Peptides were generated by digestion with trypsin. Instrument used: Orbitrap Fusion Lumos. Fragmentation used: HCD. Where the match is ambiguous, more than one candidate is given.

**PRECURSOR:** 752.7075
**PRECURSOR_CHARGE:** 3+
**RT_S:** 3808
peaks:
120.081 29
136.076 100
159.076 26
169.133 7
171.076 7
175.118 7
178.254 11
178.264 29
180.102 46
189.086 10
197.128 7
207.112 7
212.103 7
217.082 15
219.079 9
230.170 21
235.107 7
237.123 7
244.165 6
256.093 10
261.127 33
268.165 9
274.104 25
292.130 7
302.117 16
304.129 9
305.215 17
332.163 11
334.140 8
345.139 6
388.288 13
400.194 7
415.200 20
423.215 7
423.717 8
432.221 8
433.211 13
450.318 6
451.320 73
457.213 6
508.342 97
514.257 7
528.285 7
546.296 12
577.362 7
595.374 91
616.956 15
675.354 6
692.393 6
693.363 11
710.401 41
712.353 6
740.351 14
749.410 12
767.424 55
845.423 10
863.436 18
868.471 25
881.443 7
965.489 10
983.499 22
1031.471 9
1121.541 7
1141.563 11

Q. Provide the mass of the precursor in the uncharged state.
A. That works out to 2255.101 Da: (m/z − 1.00728) × 3.

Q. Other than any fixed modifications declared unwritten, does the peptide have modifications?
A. Yes: oxidation on M2 and a TMTpro tag on K19.

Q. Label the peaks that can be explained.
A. 451.320 is y1; 508.342 is y2; 595.374 is y3; 710.401 is y4; 767.424 is y5; 868.471 is y6; 983.499 is y7; 1141.563 is y9; 261.127 is b2; 332.163 is b3; 433.211 is b4; 546.296 is b5; 693.363 is b6; 881.443 is b8; 577.362 is y3-H2O; 692.393 is y4-H2O; 749.410 is y5-H2O; 965.489 is y7-H2O; 197.128 is b2-CH4SO; 268.165 is b3-CH4SO; 415.200 is b4-H2O; 528.285 is b5-H2O; 675.354 is b6-H2O; 863.436 is b8-H2O; 159.076 is internal AS; 171.076 is internal ST-H2O; 189.086 is internal ST; 207.112 is internal FS-CO; 217.082 is internal DT; 219.079 is internal M(ox)A; 235.107 is internal FS; 256.093 is internal SAD-H2O; 274.104 is internal SAD; 345.139 is internal ASAD; 120.081 is F immonium; 136.076 is Y immonium; 305.215 is whole tag

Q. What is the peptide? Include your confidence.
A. LM(ox)ATLFSTYASADTGDSGK(tmtpro) - very strong, 99%